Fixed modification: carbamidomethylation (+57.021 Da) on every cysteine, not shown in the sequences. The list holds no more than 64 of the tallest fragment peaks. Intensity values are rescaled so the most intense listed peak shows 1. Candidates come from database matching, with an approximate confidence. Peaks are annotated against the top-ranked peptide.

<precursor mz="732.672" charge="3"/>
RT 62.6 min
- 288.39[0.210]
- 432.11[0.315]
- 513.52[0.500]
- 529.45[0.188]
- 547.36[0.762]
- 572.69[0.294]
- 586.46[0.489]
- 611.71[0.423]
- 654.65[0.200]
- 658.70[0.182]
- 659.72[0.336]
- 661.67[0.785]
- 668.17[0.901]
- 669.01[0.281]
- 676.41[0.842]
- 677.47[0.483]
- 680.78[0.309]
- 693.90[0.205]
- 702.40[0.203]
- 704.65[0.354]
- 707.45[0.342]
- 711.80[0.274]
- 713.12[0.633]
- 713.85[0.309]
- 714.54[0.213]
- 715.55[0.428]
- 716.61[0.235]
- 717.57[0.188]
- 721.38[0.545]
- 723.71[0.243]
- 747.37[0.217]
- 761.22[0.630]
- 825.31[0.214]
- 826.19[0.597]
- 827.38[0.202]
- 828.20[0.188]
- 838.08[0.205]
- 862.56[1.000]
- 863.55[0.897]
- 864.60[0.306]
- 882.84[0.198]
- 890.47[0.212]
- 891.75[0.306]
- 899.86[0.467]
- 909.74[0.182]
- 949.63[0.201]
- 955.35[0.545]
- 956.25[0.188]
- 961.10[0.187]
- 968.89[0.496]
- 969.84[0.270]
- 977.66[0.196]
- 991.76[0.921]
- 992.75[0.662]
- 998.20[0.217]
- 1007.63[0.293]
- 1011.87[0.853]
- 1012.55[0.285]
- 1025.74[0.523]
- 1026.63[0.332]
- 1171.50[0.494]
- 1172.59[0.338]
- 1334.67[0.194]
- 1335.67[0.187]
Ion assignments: 862.56 [y6+] | 668.17 [b11++] | 1011.87 [b16++] | 676.41 [y5+] | 547.36 [y4+] | 761.22 [b12++] | 955.35 [b15++] | 1025.74 [y7+] | 513.52 [y7++] | 1171.50 [b10+] | 586.46 [b10++] | 677.47 [y5+ isotope] | 1172.59 [b10+ isotope] | 1026.63 [y7+ isotope] | 891.75 [y13++] | 1007.63 [y7-H2O+] | 747.37 [y11-H2O++] | 288.39 [y2+] | 1334.67 [b11+] | 529.45 [b5+ or y4-H2O+] | 1335.67 [b11+ isotope]
Best hit: ALDNDREEDIYWECVLR, 0.99
Modified residues: only the fixed ones
Elemental formula: C94H142N26O33S
Intensity explained: 41%
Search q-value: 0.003
Protein match: Alsin (Als2, Q920R0)
Specificity: one end was not made by the enzyme
Order not fixed by the main ion series: A1-N4, D5-I10, C14-V15

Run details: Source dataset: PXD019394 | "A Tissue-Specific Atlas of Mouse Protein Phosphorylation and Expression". Sample from Mus musculus. Tissue protein extracts separated by SDS-PAGE (65 µg), gel slices digested in-gel with trypsin; phosphopeptides enriched by SCX fractionation and IMAC; LC-MS/MS on LTQ-Velos-Orbitrap. Recorded for this sample: run type: fraction series; material: brain; extract: whole proteome, in-gel tryptic digest; fraction: 3. The protease used was trypsin. Tandem mass spectra were obtained by CID. Expect fragment mass errors of up to 0.5 m/z.